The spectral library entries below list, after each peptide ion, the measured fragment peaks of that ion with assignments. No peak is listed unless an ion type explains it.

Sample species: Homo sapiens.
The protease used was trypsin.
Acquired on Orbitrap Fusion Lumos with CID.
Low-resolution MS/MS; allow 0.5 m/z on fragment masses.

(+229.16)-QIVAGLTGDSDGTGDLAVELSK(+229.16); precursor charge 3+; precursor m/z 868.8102
```text
376.3 (44) y(1)
463.3 (44) y(2)
570.5 (17) b(3)
576.4 (27) y(3)
641.5 (16) b(4)
705.5 (33) y(4)
742.6 (7) b(14)-H2O++
786.5 (7) y(5)-H2O
793.5 (6) b(6)-H2O
800.1 (8) b(15)-H2O++
804.6 (26) y(5)
811.6 (22) b(6)
812.6 (6) b(6) isotope
847.1 (8) y(15)++
875.6 (9) y(6)
892.0 (16) b(17)-H2O++
901.0 (66) b(17)++
912.7 (17) b(7)
950.6 (58) b(18)++
1006.1 (21) b(19)-H2O++
1015.2 (32) b(19)++
1058.7 (6) y(20)-H2O++
1071.6 (70) b(20)++
1084.8 (7) b(9)
1106.3 (12) b(21)-H2O++
1115.2 (100) b(21)++
1160.7 (14) y(9)
```
Certainty: 99%

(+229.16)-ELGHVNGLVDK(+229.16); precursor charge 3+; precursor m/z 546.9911
```text
333.8 (20) b(4)++
376.3 (23) y(1)
383.2 (15) b(5)++
440.4 (24) b(6)++
459.8 (11) b(7)-H2O++
468.8 (35) b(7)++
478.5 (15) y(7)-H2O++
491.4 (45) y(2)
511.3 (37) b(3)-H2O
525.7 (100) b(8)++
529.2 (47) b(3)
541.3 (56) p-H2O+++
575.1 (49) b(9)++
590.5 (48) y(3)
666.4 (14) b(4)
703.5 (6) y(4)
760.5 (11) y(5)
874.6 (12) y(6)
956.6 (5) y(7)-NH3
```
Certainty: 99%

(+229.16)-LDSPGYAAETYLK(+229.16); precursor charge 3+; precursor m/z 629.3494
```text
376.4 (65) y(1)
377.4 (17) y(1) isotope
467.6 (19) b(7)++
489.4 (100) y(2)
503.1 (13) b(8)++
567.6 (31) b(9)++
618.1 (55) b(10)++
623.8 (16) p-H2O+++
652.5 (16) y(3)
690.3 (51) b(11)-H2O++
699.4 (19) b(5) or b(11)++
747.2 (5) b(12)-H2O++
753.5 (8) y(4)
756.4 (87) b(12)++
933.6 (6) b(7)
```
Certainty: 99%